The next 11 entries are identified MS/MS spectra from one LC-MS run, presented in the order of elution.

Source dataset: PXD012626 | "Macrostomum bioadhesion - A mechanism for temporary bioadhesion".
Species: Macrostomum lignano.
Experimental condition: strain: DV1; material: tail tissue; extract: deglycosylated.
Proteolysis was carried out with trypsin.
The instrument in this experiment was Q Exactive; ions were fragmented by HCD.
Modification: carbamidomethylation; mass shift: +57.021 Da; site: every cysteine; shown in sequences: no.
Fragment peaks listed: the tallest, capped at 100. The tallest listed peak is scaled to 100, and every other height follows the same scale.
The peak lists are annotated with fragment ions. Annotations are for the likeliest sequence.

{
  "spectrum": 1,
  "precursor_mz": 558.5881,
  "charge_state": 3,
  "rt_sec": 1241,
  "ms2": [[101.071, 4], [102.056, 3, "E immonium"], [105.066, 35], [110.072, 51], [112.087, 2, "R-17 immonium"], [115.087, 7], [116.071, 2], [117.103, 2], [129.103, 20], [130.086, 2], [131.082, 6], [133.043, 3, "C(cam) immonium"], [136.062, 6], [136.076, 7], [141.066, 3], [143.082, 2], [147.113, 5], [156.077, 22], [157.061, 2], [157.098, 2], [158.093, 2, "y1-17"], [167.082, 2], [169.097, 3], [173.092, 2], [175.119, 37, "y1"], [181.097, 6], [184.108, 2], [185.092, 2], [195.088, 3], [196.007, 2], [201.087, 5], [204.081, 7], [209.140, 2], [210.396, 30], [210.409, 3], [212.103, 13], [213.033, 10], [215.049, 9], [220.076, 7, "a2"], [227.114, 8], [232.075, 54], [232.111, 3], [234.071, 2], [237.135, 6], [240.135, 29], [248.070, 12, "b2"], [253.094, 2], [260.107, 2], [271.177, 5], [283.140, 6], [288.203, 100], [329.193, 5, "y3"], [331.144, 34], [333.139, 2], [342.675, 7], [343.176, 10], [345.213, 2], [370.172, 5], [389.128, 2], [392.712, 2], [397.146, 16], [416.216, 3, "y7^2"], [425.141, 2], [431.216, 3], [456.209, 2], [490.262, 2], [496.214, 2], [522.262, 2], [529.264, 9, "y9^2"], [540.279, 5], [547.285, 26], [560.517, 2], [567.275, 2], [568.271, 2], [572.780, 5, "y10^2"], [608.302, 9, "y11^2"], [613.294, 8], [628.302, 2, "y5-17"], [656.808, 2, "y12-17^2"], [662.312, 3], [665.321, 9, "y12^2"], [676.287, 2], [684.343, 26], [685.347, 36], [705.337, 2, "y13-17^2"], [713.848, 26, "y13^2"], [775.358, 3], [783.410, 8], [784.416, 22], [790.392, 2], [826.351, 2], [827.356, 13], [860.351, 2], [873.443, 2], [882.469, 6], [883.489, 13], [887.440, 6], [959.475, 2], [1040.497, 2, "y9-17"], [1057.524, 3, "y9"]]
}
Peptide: SCPNASPESVCRPGR - fairly confident

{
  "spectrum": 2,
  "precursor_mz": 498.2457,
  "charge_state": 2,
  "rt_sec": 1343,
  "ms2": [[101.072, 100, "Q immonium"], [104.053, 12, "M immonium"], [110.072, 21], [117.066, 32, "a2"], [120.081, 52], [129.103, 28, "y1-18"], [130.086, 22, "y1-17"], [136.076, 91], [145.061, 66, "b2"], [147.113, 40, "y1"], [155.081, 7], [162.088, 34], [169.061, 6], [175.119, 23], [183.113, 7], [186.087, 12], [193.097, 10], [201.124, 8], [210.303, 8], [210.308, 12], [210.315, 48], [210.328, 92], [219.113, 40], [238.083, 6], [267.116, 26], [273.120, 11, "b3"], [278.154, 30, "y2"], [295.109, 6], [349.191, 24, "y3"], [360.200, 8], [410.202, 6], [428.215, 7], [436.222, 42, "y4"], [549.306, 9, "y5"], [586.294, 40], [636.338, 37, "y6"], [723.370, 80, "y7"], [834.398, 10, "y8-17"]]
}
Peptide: SGQSSLSAMK - confident

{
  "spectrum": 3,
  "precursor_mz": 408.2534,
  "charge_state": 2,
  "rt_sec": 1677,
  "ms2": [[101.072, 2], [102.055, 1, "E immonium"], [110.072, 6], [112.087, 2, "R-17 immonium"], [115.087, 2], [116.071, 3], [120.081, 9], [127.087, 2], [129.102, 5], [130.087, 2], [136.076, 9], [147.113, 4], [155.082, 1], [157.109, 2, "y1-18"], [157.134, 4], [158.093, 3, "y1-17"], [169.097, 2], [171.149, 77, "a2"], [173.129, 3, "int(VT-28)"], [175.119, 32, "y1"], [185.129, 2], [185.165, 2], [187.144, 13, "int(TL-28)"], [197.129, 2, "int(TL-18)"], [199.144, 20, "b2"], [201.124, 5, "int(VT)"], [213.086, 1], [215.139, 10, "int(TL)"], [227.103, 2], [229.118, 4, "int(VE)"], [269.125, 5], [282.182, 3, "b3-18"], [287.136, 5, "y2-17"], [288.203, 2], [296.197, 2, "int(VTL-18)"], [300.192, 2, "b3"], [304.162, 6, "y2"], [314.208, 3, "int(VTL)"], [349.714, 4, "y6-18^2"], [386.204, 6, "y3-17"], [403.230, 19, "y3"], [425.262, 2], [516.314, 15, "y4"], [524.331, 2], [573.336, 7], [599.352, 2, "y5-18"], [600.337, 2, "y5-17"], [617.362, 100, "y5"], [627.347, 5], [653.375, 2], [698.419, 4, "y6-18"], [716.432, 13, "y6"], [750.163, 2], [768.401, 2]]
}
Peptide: VVTLVER - confident

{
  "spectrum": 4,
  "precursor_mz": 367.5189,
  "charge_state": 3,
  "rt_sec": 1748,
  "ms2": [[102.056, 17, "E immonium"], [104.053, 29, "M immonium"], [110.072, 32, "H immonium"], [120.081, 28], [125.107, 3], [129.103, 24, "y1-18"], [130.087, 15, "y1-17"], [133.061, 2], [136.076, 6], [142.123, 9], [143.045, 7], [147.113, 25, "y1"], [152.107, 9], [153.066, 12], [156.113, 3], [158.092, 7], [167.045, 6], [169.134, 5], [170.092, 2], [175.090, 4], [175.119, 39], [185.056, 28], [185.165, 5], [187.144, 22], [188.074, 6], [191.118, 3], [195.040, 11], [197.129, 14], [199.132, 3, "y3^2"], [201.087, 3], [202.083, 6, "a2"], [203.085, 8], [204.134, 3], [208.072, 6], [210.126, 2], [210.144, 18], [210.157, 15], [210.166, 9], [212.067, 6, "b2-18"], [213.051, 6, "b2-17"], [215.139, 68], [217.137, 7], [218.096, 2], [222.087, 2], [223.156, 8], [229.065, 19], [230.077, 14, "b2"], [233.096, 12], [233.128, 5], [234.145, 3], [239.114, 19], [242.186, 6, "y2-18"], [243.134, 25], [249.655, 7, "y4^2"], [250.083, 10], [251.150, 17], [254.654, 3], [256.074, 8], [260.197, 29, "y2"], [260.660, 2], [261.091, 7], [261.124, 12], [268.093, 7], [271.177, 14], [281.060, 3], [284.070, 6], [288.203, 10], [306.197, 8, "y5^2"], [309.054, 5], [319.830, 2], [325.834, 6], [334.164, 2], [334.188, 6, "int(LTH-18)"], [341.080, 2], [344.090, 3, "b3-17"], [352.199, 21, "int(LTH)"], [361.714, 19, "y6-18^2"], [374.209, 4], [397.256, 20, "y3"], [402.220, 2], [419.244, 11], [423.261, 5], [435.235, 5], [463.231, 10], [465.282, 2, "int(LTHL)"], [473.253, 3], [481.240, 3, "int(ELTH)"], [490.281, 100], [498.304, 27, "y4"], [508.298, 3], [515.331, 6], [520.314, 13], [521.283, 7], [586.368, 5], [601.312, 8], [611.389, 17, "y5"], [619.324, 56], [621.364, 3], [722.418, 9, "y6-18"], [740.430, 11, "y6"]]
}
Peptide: DNMELTHLK - confident

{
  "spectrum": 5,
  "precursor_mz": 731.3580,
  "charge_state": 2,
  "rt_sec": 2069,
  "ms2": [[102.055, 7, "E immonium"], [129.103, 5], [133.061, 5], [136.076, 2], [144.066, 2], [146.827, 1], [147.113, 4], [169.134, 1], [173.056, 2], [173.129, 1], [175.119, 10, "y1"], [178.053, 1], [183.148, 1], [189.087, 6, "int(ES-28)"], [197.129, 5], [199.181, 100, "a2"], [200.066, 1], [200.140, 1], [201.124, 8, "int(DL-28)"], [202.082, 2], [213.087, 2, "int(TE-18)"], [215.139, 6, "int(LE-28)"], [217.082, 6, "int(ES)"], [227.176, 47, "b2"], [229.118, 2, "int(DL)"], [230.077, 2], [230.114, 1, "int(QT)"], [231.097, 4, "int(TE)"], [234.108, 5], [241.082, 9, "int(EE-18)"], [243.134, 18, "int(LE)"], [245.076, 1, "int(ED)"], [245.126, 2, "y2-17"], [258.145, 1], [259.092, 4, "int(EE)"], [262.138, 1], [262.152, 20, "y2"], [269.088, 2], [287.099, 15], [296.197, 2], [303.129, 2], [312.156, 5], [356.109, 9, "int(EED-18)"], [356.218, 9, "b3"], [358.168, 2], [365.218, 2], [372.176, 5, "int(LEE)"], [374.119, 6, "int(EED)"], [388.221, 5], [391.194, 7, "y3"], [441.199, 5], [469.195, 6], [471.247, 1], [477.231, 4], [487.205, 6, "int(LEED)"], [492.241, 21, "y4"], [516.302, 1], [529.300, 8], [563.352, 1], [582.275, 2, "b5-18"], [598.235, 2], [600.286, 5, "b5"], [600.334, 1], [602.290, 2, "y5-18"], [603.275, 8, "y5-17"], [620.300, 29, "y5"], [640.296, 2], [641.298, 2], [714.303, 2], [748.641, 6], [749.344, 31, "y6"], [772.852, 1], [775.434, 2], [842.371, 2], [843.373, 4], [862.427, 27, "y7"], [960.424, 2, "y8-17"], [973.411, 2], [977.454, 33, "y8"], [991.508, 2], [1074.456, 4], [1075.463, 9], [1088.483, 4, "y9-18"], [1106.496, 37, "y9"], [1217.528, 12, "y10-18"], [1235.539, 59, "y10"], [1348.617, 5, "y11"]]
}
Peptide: LLEEDLEQTESR - confident
Probably co-isolated: DGGGVTMAMYNTDK/2 at m/z 730.32, with y1 147.113, b2 173.056, b3 230.077, y2 262.138, b4 287.099, y4 477.231, y5 640.296, y7 842.371, y8 973.411, y9 1074.456

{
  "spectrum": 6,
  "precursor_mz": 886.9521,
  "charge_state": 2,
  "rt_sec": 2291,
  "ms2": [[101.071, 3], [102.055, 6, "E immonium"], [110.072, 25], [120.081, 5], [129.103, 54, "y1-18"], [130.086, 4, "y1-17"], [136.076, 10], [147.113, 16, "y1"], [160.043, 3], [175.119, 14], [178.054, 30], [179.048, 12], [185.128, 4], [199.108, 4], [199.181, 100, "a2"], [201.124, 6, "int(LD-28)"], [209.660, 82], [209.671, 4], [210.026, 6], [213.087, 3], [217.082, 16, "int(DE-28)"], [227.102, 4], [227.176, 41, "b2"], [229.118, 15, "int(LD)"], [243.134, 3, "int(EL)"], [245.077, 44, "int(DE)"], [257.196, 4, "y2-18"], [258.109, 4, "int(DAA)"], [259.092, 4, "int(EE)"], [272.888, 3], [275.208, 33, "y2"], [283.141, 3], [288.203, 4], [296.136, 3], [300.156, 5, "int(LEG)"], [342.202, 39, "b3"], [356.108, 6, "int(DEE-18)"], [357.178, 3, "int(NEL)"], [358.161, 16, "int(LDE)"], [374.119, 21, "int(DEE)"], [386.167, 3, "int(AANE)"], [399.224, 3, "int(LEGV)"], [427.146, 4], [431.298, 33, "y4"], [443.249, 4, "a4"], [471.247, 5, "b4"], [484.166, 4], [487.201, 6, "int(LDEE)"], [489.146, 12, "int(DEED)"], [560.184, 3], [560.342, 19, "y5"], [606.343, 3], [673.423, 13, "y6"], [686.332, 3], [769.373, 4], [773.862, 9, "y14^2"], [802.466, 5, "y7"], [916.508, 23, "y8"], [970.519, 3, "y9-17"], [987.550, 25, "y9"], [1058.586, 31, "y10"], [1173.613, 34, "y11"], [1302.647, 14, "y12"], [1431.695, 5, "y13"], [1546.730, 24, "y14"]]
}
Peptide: LLDEEDAANELEGVKK - confident

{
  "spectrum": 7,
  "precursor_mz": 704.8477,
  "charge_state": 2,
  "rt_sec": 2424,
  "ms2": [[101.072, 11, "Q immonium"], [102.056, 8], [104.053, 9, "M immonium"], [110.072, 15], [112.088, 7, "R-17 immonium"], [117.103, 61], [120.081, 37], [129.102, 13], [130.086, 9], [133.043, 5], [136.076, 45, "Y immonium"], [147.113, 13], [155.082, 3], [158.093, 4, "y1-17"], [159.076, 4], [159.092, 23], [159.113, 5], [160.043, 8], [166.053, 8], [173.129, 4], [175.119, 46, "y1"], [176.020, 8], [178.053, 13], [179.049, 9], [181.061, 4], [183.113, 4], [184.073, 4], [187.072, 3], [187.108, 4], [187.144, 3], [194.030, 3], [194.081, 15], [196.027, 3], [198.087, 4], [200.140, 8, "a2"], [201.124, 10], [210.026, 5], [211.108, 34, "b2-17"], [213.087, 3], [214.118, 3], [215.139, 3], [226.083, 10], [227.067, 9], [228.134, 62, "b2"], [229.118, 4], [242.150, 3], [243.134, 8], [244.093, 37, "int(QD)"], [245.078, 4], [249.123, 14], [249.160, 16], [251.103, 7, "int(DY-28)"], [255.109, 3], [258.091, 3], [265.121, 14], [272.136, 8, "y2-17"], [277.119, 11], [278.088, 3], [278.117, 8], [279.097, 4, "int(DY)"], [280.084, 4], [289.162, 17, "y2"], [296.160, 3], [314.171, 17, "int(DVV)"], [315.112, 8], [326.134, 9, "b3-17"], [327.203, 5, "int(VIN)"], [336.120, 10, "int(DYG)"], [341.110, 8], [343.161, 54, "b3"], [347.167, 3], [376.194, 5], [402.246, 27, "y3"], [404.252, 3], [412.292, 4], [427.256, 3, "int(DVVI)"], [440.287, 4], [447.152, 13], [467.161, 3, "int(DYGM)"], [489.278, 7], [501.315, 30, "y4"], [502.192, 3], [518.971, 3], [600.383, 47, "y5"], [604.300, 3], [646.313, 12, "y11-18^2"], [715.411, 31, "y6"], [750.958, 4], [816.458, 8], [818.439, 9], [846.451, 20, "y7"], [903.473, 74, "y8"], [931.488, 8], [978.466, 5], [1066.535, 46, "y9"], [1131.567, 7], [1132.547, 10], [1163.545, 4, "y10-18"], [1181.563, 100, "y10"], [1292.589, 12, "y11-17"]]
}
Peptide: VQDYGMDVVINR - confident

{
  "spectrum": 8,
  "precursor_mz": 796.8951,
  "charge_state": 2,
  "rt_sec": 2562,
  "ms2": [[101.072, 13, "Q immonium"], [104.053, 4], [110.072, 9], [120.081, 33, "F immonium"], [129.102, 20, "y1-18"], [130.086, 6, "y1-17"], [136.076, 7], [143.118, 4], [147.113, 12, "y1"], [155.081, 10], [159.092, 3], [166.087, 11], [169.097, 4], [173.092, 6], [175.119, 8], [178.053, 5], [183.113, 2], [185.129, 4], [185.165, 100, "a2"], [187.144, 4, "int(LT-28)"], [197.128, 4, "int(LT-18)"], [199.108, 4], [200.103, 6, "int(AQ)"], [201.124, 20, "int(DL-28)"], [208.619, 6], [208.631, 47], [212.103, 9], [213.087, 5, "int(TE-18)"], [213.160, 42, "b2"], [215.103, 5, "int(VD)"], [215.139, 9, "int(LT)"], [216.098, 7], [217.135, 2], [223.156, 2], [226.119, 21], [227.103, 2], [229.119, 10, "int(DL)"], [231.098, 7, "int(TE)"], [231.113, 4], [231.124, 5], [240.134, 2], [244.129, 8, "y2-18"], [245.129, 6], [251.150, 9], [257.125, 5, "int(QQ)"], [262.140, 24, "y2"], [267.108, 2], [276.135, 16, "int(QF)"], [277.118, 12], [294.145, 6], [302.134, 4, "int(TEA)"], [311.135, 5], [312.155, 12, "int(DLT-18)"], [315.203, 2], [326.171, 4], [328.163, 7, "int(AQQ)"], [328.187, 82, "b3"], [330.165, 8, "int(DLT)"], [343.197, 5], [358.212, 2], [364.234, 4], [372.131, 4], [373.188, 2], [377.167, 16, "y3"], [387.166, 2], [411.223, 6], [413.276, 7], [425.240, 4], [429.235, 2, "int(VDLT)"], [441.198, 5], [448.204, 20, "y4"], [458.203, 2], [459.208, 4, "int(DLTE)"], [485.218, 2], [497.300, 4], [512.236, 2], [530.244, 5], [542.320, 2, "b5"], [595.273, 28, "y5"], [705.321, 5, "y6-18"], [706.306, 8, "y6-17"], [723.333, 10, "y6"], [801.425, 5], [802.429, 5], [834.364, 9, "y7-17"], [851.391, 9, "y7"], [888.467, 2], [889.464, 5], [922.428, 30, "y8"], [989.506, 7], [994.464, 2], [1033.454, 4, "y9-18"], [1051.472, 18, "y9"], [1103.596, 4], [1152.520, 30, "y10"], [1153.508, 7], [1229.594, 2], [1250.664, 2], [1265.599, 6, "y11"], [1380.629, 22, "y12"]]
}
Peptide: LVDLTEAQQFADDK - confident

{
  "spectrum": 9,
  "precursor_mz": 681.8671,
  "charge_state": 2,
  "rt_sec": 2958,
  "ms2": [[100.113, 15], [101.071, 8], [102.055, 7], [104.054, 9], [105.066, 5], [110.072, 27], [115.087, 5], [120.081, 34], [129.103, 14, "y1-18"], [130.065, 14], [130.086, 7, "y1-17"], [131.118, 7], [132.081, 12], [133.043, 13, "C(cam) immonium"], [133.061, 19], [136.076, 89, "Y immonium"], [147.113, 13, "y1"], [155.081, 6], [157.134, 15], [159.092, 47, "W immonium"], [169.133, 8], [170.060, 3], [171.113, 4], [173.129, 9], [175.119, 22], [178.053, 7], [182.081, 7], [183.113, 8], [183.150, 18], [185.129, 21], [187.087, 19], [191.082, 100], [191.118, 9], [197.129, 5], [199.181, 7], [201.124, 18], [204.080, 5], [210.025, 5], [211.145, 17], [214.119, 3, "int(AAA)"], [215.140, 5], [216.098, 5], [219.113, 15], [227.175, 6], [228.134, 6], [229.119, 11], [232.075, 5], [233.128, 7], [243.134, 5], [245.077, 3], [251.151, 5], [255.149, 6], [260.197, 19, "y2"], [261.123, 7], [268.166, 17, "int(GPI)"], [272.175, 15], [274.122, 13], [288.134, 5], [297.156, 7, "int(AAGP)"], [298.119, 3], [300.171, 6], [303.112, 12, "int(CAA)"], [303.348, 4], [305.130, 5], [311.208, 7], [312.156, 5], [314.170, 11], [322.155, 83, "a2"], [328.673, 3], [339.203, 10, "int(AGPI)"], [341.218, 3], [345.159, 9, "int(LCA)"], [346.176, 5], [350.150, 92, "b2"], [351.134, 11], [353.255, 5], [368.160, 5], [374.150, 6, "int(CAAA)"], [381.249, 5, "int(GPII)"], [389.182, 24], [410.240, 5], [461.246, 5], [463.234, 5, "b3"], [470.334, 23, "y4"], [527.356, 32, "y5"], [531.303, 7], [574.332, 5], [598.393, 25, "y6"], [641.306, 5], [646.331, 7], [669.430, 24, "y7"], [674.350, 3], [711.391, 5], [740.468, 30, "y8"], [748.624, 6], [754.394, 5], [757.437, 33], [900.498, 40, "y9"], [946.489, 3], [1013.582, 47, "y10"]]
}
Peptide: YWLCAAAGPIIK - confident

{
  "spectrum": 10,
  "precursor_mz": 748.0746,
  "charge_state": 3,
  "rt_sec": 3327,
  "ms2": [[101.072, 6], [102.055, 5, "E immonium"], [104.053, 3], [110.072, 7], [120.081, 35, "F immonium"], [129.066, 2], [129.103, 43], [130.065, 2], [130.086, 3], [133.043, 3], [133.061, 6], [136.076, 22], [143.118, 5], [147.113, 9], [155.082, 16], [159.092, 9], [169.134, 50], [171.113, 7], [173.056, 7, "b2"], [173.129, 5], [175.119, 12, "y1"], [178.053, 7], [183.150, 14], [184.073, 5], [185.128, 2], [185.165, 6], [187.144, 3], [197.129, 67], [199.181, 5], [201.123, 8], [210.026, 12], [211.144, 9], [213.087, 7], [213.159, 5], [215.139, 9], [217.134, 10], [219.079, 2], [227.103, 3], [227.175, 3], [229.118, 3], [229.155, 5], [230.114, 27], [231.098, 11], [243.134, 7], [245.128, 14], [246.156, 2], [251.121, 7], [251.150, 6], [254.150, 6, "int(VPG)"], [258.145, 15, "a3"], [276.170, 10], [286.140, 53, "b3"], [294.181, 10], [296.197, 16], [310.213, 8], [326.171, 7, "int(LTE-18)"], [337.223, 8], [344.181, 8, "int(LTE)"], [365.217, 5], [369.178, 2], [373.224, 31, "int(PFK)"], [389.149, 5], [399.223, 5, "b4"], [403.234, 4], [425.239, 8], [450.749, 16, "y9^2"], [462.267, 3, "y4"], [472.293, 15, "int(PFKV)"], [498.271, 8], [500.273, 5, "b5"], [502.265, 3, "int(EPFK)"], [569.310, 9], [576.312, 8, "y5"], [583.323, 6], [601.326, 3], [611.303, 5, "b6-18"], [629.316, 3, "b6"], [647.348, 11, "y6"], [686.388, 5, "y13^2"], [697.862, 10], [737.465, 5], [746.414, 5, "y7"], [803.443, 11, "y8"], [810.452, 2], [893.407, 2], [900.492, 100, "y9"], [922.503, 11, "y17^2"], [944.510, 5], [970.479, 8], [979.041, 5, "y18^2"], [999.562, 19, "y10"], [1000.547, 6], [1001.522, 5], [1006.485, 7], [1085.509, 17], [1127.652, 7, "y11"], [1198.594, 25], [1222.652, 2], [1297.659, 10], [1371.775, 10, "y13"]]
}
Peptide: DGLLTEIEPFKVPGVANTVSR - confident
Probably co-isolated: VPVIDCLQAGFFK/2 at m/z 747.40, with y1 147.113, b2 197.129, y2 294.181, b3 296.197, y4 498.271, y5 569.310, y7 810.452, y8 970.479, y9 1085.509, y10 1198.594, y11 1297.659

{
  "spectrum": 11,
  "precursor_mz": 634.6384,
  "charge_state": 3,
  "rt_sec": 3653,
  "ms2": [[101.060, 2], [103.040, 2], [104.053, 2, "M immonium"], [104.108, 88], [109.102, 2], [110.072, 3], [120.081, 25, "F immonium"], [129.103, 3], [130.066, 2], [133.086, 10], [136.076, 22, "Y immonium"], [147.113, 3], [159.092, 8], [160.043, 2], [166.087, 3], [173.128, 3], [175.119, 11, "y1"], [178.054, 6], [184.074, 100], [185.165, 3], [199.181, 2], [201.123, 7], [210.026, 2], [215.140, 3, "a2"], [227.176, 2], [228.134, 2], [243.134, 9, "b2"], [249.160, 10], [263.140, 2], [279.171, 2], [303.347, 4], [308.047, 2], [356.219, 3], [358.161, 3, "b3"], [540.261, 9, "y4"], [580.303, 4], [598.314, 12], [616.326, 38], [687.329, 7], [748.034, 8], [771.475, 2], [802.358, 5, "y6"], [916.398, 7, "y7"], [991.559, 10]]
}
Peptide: LEDLSESIVNDFAYMR - fairly confident